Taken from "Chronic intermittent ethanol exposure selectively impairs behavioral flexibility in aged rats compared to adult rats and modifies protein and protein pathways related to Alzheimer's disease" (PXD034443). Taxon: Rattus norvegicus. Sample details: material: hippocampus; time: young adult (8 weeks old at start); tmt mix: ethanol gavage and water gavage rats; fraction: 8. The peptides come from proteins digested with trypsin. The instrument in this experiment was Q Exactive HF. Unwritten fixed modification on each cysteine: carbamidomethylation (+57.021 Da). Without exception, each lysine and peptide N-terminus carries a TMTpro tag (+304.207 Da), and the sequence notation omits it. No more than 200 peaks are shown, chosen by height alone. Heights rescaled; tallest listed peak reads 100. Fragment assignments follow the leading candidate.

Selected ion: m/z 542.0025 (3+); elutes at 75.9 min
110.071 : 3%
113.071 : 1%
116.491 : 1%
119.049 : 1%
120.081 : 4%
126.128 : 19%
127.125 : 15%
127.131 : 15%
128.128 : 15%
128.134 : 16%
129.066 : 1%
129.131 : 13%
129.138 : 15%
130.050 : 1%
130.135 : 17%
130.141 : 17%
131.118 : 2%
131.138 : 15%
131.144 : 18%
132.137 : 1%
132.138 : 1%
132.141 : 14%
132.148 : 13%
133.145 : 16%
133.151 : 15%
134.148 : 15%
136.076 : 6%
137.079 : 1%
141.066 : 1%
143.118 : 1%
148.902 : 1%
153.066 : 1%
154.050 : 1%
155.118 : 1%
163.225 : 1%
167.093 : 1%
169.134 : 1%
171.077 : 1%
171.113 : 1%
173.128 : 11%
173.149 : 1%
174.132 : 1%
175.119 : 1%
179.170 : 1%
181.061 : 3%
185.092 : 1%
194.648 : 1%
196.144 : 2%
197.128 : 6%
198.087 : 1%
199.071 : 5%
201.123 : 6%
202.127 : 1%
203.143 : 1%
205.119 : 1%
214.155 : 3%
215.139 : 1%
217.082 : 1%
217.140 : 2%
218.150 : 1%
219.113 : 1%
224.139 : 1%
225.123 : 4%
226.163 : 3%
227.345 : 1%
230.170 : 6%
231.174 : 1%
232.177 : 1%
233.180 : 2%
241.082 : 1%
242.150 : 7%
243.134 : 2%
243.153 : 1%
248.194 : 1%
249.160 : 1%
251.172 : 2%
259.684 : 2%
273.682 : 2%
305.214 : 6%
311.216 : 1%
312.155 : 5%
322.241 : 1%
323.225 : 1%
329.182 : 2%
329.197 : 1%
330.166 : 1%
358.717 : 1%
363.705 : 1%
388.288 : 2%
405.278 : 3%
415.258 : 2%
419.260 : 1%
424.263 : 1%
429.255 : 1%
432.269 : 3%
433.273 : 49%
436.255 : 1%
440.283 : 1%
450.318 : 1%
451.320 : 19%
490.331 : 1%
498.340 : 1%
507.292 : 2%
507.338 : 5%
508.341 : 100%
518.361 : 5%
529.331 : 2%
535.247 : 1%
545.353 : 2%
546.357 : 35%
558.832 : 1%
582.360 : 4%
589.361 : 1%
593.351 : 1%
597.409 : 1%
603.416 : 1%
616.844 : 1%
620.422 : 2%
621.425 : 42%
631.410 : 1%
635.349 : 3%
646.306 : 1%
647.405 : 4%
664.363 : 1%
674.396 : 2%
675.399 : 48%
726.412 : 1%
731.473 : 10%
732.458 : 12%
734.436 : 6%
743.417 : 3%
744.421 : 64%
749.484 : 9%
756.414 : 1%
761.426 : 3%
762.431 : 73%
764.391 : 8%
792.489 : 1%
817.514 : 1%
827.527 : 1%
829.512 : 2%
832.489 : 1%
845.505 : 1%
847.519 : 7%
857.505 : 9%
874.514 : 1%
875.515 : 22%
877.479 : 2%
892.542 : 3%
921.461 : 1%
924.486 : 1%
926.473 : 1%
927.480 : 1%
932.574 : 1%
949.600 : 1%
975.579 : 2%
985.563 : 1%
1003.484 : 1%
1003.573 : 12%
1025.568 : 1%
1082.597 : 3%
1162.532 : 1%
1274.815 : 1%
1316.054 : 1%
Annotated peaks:
y1	451.320
y1^2+	226.163
y2	508.341
y3	621.425
y3^2+	311.216
y4	749.484
y6	949.600
b1	433.273
b2	546.357
b3	675.399
b4	762.431
b5	875.515
b6	1003.573
y2-H2O	490.331
y3-H2O	603.416
y4-H2O	731.473
y4-NH3	732.458
y6-NH3	932.574
b2-NH3	529.331
b4-H2O	744.421
b5-H2O	857.505
b6-H2O	985.563
a1	405.278
a2	518.361
a3	647.405
a4	734.436
a5	847.519
a6	975.579
internal-LG-CO	143.118
internal-LG	171.113
internal-SL-CO	173.128
internal-ES-H2O	199.071
internal-SL	201.123
internal-LQ-CO	214.155
internal-IE-CO	215.139
internal-ES	217.082
internal-IE-H2O	225.123
internal-LQ	242.150
internal-IE	243.134
internal-IES-H2O	312.155
internal-SLQ	329.182
internal-IES	330.166
whole tag	305.214
tag reporter	126.128
tag reporter	127.125
tag reporter	127.131
tag reporter	128.128
tag reporter	128.134
tag reporter	129.131
tag reporter	129.138
tag reporter	130.135
tag reporter	130.141
tag reporter	131.138
tag reporter	131.144
tag reporter	132.137
tag reporter	132.138
tag reporter	132.141
tag reporter	132.148
tag reporter	133.145
tag reporter	133.151
tag reporter	134.148
internal-SL-CO 13C	174.132
internal-SL 13C	202.127
internal-LQ 13C	243.153
Putative peptide: QIESLQLGK (secure)
Modified residues: only the fixed ones
Chemical formula: C60[13C]14H128N14[15N]4O21
Mass error: +0.3 ppm
Intensity explained: 86%
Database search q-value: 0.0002
Taxon: Rattus norvegicus
Measured neutral mass: 1622.986 Da